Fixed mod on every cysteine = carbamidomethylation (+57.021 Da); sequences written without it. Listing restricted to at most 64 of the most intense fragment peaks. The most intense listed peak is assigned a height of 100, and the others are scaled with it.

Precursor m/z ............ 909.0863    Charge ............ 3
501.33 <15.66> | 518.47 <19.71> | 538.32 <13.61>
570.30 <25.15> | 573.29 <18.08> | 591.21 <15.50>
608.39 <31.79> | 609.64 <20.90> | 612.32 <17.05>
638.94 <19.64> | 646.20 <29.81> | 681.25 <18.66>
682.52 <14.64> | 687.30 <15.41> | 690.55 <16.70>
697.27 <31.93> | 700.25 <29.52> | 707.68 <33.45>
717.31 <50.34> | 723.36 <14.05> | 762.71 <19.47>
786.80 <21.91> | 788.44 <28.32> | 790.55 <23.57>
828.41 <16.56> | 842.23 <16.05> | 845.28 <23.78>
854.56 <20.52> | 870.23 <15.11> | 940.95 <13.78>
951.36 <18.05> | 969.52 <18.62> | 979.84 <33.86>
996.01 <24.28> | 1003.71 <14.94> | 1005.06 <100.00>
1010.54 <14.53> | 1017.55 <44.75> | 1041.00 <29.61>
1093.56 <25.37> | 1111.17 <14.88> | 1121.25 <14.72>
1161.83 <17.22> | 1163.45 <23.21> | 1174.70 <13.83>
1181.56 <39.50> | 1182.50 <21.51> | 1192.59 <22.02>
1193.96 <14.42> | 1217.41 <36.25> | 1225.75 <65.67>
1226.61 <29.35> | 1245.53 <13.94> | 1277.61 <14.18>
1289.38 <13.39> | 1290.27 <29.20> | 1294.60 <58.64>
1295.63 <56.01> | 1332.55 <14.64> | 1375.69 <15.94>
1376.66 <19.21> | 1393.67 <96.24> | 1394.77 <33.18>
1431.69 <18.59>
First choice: SNPPVLVEDETIVDAEDGGAAQNQQE - 0.99
Modified residues: none
Calculated monoisotopic mass: 2724.2362 Da
Precursor error: +0.3 ppm
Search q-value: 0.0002
Source protein: Pre-rRNA-processing protein tsr2 (tsr2, Q9UUA9)
Fragment assignments: 591.21 is b6-NH3 or b11(2+) | 608.39 is b6 | 646.20 is y5 | 697.27 is b13(2+) | 700.25 is y6-NH3 | 717.31 is y6 | 788.44 is y7 | 790.55 is b15(2+) | 828.41 is y8-NH3 | 845.28 is y8 | 940.95 is b18(2+) | 951.36 is b9 | 969.52 is b19(2+) | 996.01 is b20-H2O(2+) | 1005.06 is b20(2+) | 1017.55 is y10 | 1161.83 is b23(2+) | 1181.56 is b11 | 1182.50 is b11 M+1 | 1217.41 is y12 | 1225.75 is b24(2+) | 1277.61 is b12-NH3 | 1294.60 is b12 | 1295.63 is b12 M+1 | 1332.55 is y13 | 1393.67 is b13 | 1394.77 is b13 M+1 | 1431.69 is y14

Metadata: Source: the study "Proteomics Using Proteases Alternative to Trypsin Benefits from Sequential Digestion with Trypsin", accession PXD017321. Sample organism: Schizosaccharomyces pombe OY26. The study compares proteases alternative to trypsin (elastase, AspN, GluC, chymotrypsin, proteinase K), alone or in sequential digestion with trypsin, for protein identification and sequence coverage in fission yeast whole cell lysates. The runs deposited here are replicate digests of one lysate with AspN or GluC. The sample: strain: oy26; material: whole cell lysate; extract: in-gel digest with GluC. The peptides come from proteins digested with Glu-C. Peptides were fragmented with CID and the spectra were recorded on LTQ Orbitrap Elite. Fragment m/z values are accurate only to about 0.5.